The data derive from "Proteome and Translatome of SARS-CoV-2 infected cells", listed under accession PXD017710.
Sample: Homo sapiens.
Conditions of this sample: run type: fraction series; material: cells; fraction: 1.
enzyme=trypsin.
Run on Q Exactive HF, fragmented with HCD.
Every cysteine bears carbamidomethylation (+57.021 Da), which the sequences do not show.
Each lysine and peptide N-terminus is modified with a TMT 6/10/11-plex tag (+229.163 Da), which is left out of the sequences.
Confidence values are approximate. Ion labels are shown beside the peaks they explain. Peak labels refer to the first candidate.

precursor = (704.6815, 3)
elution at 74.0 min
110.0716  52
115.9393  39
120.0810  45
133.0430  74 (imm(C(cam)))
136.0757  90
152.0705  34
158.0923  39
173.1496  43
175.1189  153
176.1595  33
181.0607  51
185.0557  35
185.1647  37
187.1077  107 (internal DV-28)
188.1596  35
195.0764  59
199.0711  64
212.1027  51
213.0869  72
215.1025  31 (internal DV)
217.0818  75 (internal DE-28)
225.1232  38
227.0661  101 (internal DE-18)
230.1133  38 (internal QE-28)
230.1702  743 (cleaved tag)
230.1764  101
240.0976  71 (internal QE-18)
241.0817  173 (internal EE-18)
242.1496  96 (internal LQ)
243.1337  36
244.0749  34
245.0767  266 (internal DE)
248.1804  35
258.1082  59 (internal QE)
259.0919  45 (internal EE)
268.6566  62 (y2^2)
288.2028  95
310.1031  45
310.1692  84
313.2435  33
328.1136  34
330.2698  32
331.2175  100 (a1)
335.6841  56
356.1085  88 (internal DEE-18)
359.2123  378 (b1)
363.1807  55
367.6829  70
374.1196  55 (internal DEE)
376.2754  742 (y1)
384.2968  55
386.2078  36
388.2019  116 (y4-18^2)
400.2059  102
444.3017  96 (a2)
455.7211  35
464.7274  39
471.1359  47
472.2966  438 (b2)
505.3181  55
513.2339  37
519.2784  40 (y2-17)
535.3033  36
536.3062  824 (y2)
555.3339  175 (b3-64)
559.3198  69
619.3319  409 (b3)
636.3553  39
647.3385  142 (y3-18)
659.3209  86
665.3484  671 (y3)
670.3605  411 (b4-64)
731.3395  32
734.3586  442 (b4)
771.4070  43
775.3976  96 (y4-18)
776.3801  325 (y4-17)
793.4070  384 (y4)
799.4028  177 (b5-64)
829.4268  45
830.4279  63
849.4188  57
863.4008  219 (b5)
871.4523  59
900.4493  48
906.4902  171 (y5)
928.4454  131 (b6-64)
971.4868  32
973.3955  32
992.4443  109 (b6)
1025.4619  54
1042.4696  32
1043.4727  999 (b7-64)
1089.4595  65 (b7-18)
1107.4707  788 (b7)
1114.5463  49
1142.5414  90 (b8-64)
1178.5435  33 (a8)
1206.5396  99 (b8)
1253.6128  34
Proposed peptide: ELM(ox)DEEDVLQECK - 99%
PTMs: oxidation on M3; Formula: C82[13C]8H148N18[15N]2O33S2; Precursor error: +2.8 ppm; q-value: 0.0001; Protein's organism: Homo sapiens